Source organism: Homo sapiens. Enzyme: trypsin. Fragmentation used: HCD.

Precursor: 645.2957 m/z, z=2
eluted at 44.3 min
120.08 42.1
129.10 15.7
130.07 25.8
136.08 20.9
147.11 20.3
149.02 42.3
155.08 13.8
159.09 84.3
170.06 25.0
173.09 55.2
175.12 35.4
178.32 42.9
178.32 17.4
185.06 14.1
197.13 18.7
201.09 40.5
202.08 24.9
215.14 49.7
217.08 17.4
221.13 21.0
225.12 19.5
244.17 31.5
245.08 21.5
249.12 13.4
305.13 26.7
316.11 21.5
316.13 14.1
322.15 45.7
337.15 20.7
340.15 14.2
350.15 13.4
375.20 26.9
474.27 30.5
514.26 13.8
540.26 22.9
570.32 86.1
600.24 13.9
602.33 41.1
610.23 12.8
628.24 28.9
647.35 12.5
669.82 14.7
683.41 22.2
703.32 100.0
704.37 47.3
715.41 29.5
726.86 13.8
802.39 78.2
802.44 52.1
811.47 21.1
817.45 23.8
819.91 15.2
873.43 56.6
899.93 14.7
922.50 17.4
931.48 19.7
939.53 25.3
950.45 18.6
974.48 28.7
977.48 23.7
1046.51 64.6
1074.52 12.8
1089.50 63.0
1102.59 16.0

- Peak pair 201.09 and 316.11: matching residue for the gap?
  The residue matching the gap of 115.02 is aspartate (D), residue mass 115.03.

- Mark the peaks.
  175.12 y1 | 540.26 y4 | 703.32 y5 | 802.39 y6 | 873.43 y7 | 974.48 y8 | 1089.50 y9 | 201.09 b2 | 316.11 b3 | 173.09 a2 | 136.08 Y immonium

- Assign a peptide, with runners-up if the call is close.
  AEDTAVYYCVR
Est. probability: 0.99
Close rivals: none close

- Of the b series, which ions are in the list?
  b2 and b3.